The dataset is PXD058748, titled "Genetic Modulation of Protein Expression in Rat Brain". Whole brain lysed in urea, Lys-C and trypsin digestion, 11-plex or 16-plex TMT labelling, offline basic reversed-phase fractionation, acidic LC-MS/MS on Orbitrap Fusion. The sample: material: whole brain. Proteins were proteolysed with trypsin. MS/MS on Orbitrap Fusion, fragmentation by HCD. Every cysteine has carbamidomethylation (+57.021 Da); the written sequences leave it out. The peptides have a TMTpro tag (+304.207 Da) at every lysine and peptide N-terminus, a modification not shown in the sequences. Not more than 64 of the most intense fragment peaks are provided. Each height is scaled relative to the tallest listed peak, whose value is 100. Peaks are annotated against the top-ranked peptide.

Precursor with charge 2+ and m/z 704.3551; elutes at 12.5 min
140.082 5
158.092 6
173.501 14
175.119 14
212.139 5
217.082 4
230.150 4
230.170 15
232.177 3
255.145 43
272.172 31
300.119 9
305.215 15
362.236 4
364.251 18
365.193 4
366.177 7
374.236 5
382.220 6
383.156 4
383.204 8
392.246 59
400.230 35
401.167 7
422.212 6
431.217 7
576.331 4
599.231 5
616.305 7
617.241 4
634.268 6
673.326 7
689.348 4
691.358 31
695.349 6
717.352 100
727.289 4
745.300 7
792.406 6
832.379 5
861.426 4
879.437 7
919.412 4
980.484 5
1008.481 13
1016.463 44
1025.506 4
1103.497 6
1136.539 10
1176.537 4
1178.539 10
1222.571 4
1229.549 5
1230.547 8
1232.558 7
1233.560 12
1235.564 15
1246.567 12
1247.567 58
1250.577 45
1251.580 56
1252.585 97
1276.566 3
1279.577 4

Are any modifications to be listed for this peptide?
No, there is none to report.

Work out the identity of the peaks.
{"y1": 175.119, "y2": 272.172, "y3": 400.230, "y5": 616.305, "y6": 717.352, "y7": 832.379, "y8": 919.412, "y9": 1016.463, "b1": 392.246, "b3": 576.331, "b4": 691.358, "b5": 792.406, "b6": 879.437, "b7": 1008.481, "b8": 1136.539, "y1-17": 158.092, "y2-17": 255.145, "y3-18": 382.220, "y3-17": 383.204, "b6-18": 861.426, "a1": 364.251, "a7": 980.484, "precursor-18^2": 695.349, "int. DT": 217.082, "int. PSD": 300.119, "int. PSDT": 401.167, "int. PSDTSE": 617.241, "intact tag": 305.215}

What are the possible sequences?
{"SPSDTSEQPR": 0.99}

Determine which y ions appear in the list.
y1, y2, y3, y5, y6, y7, y8 and y9.

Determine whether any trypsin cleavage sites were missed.
Zero missed sites.

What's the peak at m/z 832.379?
The identity of the m/z 832.379 peak is y7: the last 7 residues (DTSEQPR), charge 1+.

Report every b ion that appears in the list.
b1, b3, b4, b5, b6, b7 and b8.